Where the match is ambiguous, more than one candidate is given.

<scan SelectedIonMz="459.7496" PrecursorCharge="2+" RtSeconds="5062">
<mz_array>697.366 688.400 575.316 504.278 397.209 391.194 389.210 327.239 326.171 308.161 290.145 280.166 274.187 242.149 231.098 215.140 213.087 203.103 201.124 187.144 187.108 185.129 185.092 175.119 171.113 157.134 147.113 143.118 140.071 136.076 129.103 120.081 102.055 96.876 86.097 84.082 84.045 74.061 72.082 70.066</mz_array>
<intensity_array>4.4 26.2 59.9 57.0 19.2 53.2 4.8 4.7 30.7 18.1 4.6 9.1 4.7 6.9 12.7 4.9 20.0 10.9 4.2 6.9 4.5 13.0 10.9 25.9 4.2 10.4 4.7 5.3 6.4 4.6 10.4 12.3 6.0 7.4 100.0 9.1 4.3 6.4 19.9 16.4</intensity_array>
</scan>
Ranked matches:
#1 ETLAITDR | 99%
Modifications: none
Elemental formula: C38H67N11O15
Monoisotopic mass: 917.4818 Da
Backbone bonds with an ion: 6 of 7
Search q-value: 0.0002
Precursor neutral mass: 917.485 Da
Fragment annotation: 175.119 (y(1)+), 290.145 (y(2)+), 391.194 (y(3)+), 504.278 (y(4)+), 575.316 (y(5)+), 688.400 (y(6)+), 231.098 (b(2)+), 213.087 (b(2)-H2O+), 326.171 (b(3)-H2O+), 397.209 (b(4)-H2O+), 102.055 (a(1)+), 203.103 (a(2)+), 157.134 (int(LA-CO)), 185.129 (int(LA)), 187.144 (int(TL-CO)), 215.140 (int(TL)), 74.061 (imm. T), 84.045 (imm. E-H2O), 86.097 (imm. L/I)

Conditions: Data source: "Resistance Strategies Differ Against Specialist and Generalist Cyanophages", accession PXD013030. Experimental condition: organism: Synechococcus; treatment: cyanophage infection. For digestion, trypsin was used. Spectra were acquired by HCD fragmentation; the instrument was Q Exactive.